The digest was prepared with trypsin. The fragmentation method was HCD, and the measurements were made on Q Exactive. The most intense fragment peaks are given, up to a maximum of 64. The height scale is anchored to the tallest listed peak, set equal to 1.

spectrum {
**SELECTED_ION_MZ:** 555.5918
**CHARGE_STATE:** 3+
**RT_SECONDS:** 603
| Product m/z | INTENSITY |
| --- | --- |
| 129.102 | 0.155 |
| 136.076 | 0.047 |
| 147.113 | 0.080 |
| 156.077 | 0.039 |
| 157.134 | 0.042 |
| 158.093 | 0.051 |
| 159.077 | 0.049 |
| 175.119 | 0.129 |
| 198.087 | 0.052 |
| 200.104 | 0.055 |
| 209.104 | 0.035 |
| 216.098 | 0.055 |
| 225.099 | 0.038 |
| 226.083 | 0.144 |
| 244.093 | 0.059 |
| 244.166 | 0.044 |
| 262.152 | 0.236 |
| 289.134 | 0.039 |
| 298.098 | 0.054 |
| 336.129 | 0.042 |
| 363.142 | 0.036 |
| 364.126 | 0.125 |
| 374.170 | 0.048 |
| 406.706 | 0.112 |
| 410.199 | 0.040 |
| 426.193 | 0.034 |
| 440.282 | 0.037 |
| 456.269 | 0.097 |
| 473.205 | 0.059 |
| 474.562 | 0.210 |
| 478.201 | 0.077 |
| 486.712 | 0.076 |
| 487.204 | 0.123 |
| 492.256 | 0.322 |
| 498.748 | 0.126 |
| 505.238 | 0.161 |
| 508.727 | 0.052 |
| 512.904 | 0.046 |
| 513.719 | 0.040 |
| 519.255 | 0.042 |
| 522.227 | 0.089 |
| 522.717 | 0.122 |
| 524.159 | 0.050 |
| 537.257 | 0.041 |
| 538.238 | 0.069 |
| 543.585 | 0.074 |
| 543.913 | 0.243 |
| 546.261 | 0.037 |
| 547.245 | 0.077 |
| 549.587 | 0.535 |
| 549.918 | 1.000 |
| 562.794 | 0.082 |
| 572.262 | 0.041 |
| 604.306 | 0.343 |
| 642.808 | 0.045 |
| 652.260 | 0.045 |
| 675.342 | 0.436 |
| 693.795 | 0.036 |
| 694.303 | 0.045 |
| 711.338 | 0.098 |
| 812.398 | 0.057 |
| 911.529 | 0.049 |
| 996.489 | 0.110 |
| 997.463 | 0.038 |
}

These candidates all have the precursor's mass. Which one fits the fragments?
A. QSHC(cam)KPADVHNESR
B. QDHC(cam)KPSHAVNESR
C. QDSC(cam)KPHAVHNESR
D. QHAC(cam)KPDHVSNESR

Choice B (QDHC(cam)KPSHAVNESR).

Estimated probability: 99%
What each peak is: 158.093 y1-NH3 | 175.119 y1 | 209.104 int HA | 216.098 a2 | 225.099 int SH | 226.083 b2-H2O | 244.093 b2 | 262.152 y2 | 289.134 int C(cam)K | 298.098 int HC(cam) | 363.142 b3-H2O | 364.126 b3-NH3 | 374.170 y3-NH3 | 406.706 y7^2+ | 426.193 int HC(cam)K | 474.562 y12^3+ | 486.712 b8-H2O^2+ | 487.204 b8-NH3^2+ | 492.256 int PSHAV | 498.748 y9^2+ | 505.238 y4 | 512.904 y13^3+ | 522.227 b9-H2O^2+ | 522.717 b9-NH3^2+ | 524.159 b4-NH3 | 549.587 precursor-H2O^3+ | 549.918 precursor-NH3^3+ | 562.794 y10^2+ | 604.306 y5 | 642.808 y11^2+ | 675.342 y6 | 693.795 b12-NH3^2+ | 694.303 b12-NH3^2+ iso1 | 711.338 y12^2+ | 812.398 y7 | 996.489 y9